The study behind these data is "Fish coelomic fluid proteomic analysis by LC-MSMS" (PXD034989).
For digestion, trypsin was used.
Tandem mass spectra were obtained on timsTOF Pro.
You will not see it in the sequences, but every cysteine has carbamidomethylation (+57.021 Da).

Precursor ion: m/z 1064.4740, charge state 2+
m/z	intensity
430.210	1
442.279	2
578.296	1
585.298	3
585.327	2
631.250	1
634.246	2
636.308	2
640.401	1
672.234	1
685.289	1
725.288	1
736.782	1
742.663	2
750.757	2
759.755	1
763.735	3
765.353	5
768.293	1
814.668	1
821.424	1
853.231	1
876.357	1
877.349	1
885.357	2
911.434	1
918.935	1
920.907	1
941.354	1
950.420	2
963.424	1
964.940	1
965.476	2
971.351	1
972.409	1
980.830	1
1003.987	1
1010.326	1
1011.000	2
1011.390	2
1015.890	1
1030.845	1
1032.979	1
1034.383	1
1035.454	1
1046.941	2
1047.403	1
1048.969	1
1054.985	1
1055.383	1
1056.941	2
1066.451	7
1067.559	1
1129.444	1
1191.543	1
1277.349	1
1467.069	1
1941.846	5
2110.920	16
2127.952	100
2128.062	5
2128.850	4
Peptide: SVTCEGNQWTSLELSCTR
Certainty: high
Could also be: nothing close
Modified residues: only the fixed ones | Elemental formula: C86H138N26O33S2 | Theoretical neutral mass: 2126.9361 Da | Precursor mass error: -1.2 ppm | Matched intensity: 54% | Bond coverage: 7 of 17 | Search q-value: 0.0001 | Stretches of unproven order: S1-V2, C4-G6, N7-Q8, W9-T10, S11-L12, L14-R18
Ions assigned: {"y5": 636.308, "y6": 765.353, "y8": 965.476, "y15^2": 920.907, "y16": 1941.846, "b6": 634.246, "b8": 876.357, "precursor": 2127.952}